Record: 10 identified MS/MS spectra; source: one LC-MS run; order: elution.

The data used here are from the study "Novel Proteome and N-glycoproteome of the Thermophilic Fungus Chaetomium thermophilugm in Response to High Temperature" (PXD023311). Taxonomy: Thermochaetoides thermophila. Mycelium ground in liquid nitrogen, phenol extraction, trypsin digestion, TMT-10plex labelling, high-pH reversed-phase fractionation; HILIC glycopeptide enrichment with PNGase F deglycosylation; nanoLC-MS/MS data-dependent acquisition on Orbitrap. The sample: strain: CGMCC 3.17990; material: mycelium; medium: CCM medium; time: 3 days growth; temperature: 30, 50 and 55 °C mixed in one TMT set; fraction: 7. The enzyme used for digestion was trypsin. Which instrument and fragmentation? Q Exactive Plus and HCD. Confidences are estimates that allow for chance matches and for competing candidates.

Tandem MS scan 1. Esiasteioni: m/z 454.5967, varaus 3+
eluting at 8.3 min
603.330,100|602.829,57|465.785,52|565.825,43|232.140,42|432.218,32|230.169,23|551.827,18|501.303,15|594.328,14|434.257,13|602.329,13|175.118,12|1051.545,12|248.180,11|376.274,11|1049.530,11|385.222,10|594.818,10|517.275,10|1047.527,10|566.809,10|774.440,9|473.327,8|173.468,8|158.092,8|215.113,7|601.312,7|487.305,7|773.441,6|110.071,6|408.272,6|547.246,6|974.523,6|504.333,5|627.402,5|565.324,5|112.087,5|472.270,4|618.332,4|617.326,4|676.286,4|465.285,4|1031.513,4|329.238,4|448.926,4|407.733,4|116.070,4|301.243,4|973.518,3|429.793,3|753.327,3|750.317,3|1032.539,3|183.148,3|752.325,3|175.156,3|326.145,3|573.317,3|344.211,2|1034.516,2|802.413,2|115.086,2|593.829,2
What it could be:
* (+229.16)-VK(+229.16)EDAEGR | 99%
Modified residues: a TMT 6/10/11-plex tag on the N-terminus and a TMT 6/10/11-plex tag on K2
Calculated mass: 1360.7716 Da
Precursor error: -2.5 ppm
Share of listed intensity explained: 40%
Bonds covered: 7 of 7
Taxon: Chaetomium thermophilum
Assignments:
112.087,imm R-NH3
158.092,y1-NH3
175.118,y1
215.113,y2-NH3
230.169,tag ion
232.140,y2
301.243,a1
329.238,b1
408.272,b3²⁺
432.218,y4
465.785,b4²⁺
501.303,b5²⁺
517.275,y7²⁺
547.246,y5
565.825,b6²⁺
602.329,int(K(+229.16)ED)
676.286,y6

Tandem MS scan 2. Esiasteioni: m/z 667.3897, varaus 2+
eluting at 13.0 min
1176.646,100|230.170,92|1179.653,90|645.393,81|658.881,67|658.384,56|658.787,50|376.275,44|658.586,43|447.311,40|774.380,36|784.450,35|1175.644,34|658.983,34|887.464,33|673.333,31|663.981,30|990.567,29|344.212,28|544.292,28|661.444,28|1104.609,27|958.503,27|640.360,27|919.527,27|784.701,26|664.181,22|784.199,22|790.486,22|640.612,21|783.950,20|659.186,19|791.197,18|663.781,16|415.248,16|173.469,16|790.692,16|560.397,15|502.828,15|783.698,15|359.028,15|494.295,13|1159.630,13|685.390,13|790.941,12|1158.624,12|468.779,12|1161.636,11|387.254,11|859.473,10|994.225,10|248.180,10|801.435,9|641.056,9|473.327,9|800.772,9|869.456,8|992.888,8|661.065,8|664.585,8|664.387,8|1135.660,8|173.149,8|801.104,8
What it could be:
* (+229.16)-NAEETIAK(+229.16) | 99%
Modified residues: a TMT 6/10/11-plex tag on the N-terminus and a TMT 6/10/11-plex tag on K8
Calculated mass: 1332.7655 Da
Precursor error: -0.5 ppm
Share of listed intensity explained: 40%
Bonds covered: 7 of 7
Taxon: Chaetomium thermophilum
Assignments:
230.170,tag ion
344.212,b1
376.275,y1
387.254,a2
415.248,b2
447.311,y2
544.292,b3
560.397,y3
658.384,parent-H2O²⁺
658.881,parent-NH3²⁺
661.444,y4
673.333,b4
774.380,b5
790.486,y5
859.473,a6
869.456,b6-H2O
887.464,b6
919.527,y6
958.503,b7
990.567,y7

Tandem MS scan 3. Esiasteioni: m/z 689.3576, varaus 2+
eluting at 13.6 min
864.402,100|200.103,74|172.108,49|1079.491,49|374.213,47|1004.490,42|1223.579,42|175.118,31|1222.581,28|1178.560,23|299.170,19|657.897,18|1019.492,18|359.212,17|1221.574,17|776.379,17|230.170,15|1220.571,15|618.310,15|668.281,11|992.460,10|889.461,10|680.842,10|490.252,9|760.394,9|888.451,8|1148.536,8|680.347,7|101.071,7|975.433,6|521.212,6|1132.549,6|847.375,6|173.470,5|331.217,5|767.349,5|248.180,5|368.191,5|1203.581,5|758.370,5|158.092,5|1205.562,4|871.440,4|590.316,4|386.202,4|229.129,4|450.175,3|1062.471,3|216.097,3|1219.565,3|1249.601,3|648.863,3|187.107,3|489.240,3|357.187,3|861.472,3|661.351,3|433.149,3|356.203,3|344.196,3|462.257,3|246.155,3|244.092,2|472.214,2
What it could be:
* (+229.16)-EMQASLDQAR | 90%
Modified residues: a TMT 6/10/11-plex tag on the N-terminus
Calculated mass: 1376.6921 Da
Precursor error: +6.2 ppm
Share of listed intensity explained: 37%
Bonds covered: 8 of 9
Taxon: Chaetomium thermophilum
Assignments:
101.071,imm Q
158.092,y1-NH3
175.118,y1
229.129,y2-NH3
230.170,tag ion
246.155,y2
331.217,a1
356.203,y3-H2O
357.187,y3-NH3
359.212,b1
374.213,y3
462.257,a2
472.214,y4-NH3
489.240,y4
490.252,b2
590.316,a3
618.310,b3
680.347,parent-H2O²⁺
680.842,parent-NH3²⁺
758.370,b5-H2O
760.394,y7
776.379,b5
861.472,a6
888.451,y8
889.461,b6
1004.490,b7
1019.492,y9
1132.549,b8
1203.581,b9

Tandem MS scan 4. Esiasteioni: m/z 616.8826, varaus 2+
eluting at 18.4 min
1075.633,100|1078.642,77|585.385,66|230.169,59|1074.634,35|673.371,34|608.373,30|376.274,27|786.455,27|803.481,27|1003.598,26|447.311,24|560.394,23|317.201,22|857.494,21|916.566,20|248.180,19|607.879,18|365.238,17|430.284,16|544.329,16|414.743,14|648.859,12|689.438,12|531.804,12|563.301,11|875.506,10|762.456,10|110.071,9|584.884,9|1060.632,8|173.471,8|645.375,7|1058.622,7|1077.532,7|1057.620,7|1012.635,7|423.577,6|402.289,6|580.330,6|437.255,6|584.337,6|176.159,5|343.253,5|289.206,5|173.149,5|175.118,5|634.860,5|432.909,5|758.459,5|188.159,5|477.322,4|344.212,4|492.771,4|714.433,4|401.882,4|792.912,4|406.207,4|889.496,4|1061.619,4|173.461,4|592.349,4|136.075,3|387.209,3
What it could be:
* (+229.16)-SLNELAK(+229.16) | 99%
Modified residues: a TMT 6/10/11-plex tag on the N-terminus and a TMT 6/10/11-plex tag on K7
Calculated mass: 1231.7542 Da
Precursor error: -2.9 ppm
Share of listed intensity explained: 41%
Bonds covered: 6 of 6
Taxon: Chaetomium thermophilum
Assignments:
230.169,tag ion
289.206,a1
317.201,b1
376.274,y1
402.289,a2
430.284,b2
447.311,y2
544.329,b3
560.394,y3
607.879,parent-H2O²⁺
608.373,parent-NH3²⁺
645.375,a4
673.371,b4
689.438,y4
758.459,a5
786.455,b5
803.481,y5
857.494,b6
916.566,y6

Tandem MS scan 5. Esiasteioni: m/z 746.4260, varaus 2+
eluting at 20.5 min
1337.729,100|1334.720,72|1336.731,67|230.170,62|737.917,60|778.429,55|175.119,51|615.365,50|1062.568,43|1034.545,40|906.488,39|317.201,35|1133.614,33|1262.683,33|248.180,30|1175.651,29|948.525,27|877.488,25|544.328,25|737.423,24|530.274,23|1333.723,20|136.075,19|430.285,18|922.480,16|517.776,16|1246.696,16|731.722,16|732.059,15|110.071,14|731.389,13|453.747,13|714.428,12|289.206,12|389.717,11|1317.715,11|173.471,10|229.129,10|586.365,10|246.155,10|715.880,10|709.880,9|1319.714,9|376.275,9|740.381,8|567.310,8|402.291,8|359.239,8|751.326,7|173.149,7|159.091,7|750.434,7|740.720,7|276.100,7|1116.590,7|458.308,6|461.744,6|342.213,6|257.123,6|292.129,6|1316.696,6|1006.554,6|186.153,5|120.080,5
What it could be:
* (+229.16)-SLNAYQQVIAR | 99%
Modified residues: a TMT 6/10/11-plex tag on the N-terminus
Calculated mass: 1490.8408 Da
Precursor error: -2.3 ppm
Share of listed intensity explained: 56%
Bonds covered: 10 of 10
Taxon: Chaetomium thermophilum
Assignments:
136.075,imm Y
175.119,y1
229.129,y2-NH3
230.170,tag ion
246.155,y2
257.123,int(QQ)
289.206,a1
292.129,int(YQ)
317.201,b1
342.213,y3-NH3
359.239,y3
402.291,a2
430.285,b2
458.308,y4
544.328,b3
586.365,y5
615.365,b4
714.428,y6
737.423,parent-H2O²⁺
737.917,parent-NH3²⁺
750.434,a5
778.429,b5
877.488,y7
906.488,b6
948.525,y8
1006.554,a7
1034.545,b7
1062.568,y9
1116.590,b8-NH3
1133.614,b8
1175.651,y10
1246.696,b9

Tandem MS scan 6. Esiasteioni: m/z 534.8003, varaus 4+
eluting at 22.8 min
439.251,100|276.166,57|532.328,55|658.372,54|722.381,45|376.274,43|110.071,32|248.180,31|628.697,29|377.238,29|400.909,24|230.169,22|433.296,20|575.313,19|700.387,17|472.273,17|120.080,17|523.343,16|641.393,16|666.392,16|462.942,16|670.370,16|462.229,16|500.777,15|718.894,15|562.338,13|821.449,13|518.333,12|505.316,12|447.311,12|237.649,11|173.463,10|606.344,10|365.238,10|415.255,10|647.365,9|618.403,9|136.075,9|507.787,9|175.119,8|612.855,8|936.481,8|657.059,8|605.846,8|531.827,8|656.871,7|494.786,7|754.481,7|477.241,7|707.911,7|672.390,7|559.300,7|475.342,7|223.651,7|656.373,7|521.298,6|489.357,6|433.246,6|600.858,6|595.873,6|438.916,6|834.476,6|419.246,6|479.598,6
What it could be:
* (+229.16)-K(+229.16)LFSEHDVFLADTR | 99%
Modified residues: a TMT 6/10/11-plex tag on the N-terminus and a TMT 6/10/11-plex tag on K1
Calculated mass: 2135.1781 Da
Precursor error: -2.8 ppm
Share of listed intensity explained: 48%
Bonds covered: 8 of 13
Taxon: Chaetomium thermophilum
Assignments:
110.071,imm H
120.080,imm F
175.119,y1
230.169,tag ion
276.166,y2
400.909,b6³⁺
439.251,b7³⁺
462.229,y4
472.273,b8³⁺
521.298,b9³⁺
532.328,b5²⁺
575.313,y5
600.858,b6²⁺
658.372,b7²⁺
707.911,b8²⁺
722.381,y6
821.449,y7
936.481,y8

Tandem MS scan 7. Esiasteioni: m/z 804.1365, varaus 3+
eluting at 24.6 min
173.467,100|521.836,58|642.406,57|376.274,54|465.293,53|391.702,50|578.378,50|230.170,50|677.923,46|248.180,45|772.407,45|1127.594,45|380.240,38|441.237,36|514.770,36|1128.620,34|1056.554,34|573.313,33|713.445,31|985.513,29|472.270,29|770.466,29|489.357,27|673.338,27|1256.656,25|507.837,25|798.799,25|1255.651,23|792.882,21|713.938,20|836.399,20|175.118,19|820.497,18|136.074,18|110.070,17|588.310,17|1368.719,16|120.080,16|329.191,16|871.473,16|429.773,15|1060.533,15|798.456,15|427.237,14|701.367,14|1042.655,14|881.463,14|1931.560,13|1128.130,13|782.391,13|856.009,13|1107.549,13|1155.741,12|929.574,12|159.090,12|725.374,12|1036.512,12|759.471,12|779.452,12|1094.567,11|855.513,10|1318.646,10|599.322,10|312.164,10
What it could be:
* (+229.16)-GK(+229.16)DVAILQAANVAQPFPGR | 99%
Modified residues: a TMT 6/10/11-plex tag on the N-terminus and a TMT 6/10/11-plex tag on K2
Calculated mass: 2409.3898 Da
Precursor error: -0.9 ppm
Share of listed intensity explained: 52%
Bonds covered: 14 of 18
Taxon: Chaetomium thermophilum
Assignments:
120.080,imm F
175.118,y1
230.170,tag ion
312.164,y3-NH3
329.191,y3
380.240,b3²⁺
429.773,b4²⁺
465.293,b5²⁺
521.836,b6²⁺
573.313,y5
578.378,b7²⁺
642.406,b8²⁺
677.923,b9²⁺
701.367,y6
713.445,b10²⁺
759.471,b3
770.466,b11²⁺
772.407,y7
798.456,parent-NH3³⁺
855.513,b13²⁺
856.009,b13²⁺ M+1
871.473,y8
929.574,b5
985.513,y9
1042.655,b6
1056.554,y10
1127.594,y11
1155.741,b7
1255.651,y12
1256.656,y12 M+1
1368.719,y13

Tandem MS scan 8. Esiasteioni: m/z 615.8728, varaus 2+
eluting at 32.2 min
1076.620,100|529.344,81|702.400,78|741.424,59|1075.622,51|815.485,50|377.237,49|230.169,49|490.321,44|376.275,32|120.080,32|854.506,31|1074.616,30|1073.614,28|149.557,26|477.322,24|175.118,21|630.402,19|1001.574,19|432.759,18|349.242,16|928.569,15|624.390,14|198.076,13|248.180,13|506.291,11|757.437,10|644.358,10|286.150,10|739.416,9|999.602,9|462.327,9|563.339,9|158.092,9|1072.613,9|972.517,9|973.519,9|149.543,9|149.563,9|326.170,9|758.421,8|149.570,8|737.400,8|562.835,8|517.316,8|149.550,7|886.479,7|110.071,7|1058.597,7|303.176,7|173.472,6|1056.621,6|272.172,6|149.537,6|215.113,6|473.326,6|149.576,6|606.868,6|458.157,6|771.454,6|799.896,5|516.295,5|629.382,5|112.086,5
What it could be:
* (+229.16)-FLPDLIAGR | 99%
Modified residues: a TMT 6/10/11-plex tag on the N-terminus
Calculated mass: 1229.7335 Da
Precursor error: -2.0 ppm
Share of listed intensity explained: 50%
Bonds covered: 7 of 8
Taxon: Chaetomium thermophilum
Assignments:
112.086,imm R-NH3
120.080,imm F
158.092,y1-NH3
175.118,y1
215.113,y2-NH3
230.169,tag ion
286.150,y3-NH3
303.176,y3
326.170,int(LPD)
349.242,a1
377.237,b1
462.327,a2
490.321,b2
529.344,y5
606.868,parent-H2O²⁺
702.400,b4
741.424,y7
815.485,b5
854.506,y8
928.569,b6
999.602,b7
1056.621,b8

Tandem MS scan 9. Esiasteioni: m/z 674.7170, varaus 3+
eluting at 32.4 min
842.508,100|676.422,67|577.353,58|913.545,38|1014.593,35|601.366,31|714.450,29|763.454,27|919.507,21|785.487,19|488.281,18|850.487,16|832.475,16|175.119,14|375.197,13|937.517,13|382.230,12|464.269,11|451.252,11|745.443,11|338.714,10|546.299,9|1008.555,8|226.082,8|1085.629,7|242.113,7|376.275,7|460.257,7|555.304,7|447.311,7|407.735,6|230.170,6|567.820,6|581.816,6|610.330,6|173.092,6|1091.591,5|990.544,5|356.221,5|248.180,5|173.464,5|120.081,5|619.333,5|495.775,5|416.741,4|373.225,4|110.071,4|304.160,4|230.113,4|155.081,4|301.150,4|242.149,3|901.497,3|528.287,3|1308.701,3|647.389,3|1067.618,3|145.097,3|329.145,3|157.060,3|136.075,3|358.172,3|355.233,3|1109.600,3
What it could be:
* (+229.16)-SFLVSSSATAGAIILAER | 99%
Modified residues: a TMT 6/10/11-plex tag on the N-terminus
Calculated mass: 2021.1360 Da
Precursor error: -3.4 ppm
Share of listed intensity explained: 79%
Bonds covered: 16 of 17
Taxon: Chaetomium thermophilum
Assignments:
120.081,imm F
145.097,int(AT-CO)
155.081,int(AT-H2O)
173.092,int(AT)
175.119,y1
230.113,int(TAG)
230.170,tag ion
242.149,int(GAI)
301.150,int(ATAG)
304.160,y2
355.233,int(GAII)
358.172,y3-NH3
375.197,y3
464.269,b2
488.281,y4
577.353,b3
601.366,y5
676.422,b4
714.450,y6
745.443,b5-H2O
763.454,b5
785.487,y7
832.475,b6-H2O
842.508,y8
850.487,b6
913.545,y9
919.507,b7-H2O
937.517,b7
990.544,b8-H2O
1008.555,b8
1014.593,y10
1067.618,y11-H2O
1085.629,y11
1091.591,b9-H2O
1109.600,b9
1308.701,b12

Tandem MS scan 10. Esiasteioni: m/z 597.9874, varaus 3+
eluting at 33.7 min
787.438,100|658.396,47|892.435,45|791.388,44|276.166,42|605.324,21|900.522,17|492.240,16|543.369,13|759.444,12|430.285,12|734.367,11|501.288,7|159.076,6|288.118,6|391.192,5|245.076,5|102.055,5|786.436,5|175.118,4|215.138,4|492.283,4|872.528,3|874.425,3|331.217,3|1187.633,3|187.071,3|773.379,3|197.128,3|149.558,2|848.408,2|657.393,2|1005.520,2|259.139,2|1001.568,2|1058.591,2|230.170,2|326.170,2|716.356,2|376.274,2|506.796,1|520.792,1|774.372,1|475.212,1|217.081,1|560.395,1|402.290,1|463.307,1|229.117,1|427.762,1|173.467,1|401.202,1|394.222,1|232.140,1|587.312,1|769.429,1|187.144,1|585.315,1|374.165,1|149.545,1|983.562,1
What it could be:
* (+229.16)-TVLDEITGELTDTR | 99%
Modified residues: a TMT 6/10/11-plex tag on the N-terminus
Calculated mass: 1790.9465 Da
Precursor error: -3.4 ppm
Share of listed intensity explained: 92%
Bonds covered: 13 of 13
Taxon: Chaetomium thermophilum
Assignments:
102.055,imm E
159.076,int(TG)
175.118,y1
187.071,int(GE)
187.144,int(IT-CO)
197.128,int(IT-H2O)
215.138,int(IT)
217.081,int(TD)
229.117,int(LD)
230.170,tag ion
245.076,int(DE)
259.139,y2-NH3
276.166,y2
288.118,int(TGE)
331.217,b1
374.165,y3-NH3
391.192,y3
401.202,int(EITG)
402.290,a2
430.285,b2
475.212,y4-NH3
492.240,y4
543.369,b3
587.312,y5-H2O
605.324,y5
658.396,b4
716.356,y6-H2O
734.367,y6
759.444,a5
769.429,b5-H2O
773.379,y7-H2O
787.438,b5
791.388,y7
872.528,a6
874.425,y8-H2O
892.435,y8
900.522,b6
983.562,b7-H2O
1001.568,b7
1005.520,y9
1058.591,b8
1187.633,b9